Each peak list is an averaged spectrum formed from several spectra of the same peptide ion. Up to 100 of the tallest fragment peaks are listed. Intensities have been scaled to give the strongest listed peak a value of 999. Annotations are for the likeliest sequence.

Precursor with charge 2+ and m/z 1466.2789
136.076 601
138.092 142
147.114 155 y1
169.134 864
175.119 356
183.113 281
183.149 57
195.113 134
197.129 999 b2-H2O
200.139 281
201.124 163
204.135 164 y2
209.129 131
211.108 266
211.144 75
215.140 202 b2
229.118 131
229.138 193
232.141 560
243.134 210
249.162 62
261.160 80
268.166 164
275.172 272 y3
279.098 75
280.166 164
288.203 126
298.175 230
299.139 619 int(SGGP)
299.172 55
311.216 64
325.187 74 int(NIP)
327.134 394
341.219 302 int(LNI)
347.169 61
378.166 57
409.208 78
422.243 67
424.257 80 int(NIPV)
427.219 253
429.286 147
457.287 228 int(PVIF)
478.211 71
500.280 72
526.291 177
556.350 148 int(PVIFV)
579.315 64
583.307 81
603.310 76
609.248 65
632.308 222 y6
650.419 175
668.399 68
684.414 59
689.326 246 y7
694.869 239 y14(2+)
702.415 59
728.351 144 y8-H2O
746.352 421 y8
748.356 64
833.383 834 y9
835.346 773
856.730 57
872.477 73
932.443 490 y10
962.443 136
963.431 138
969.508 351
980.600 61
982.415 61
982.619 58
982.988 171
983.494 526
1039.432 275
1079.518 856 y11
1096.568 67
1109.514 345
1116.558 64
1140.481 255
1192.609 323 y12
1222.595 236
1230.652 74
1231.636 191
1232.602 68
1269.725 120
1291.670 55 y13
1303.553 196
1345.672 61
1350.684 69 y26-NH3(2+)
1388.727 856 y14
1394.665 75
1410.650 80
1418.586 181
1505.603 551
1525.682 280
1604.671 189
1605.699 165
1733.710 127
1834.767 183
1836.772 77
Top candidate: ITPGM(ox)LM(ox)ASLRLNIPVIFVSGGPMEAGK (0.90)
Chemical formula: C130H219N33O37S3
Theoretical neutral mass: 2930.5432 Da
Explained intensity: 37%
Species: Escherichia coli
Residues the ladder does not order: I1-T2, P3-I14, P23-E25

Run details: The sample analysed here came from Escherichia coli. The experiment used HCD for fragmentation.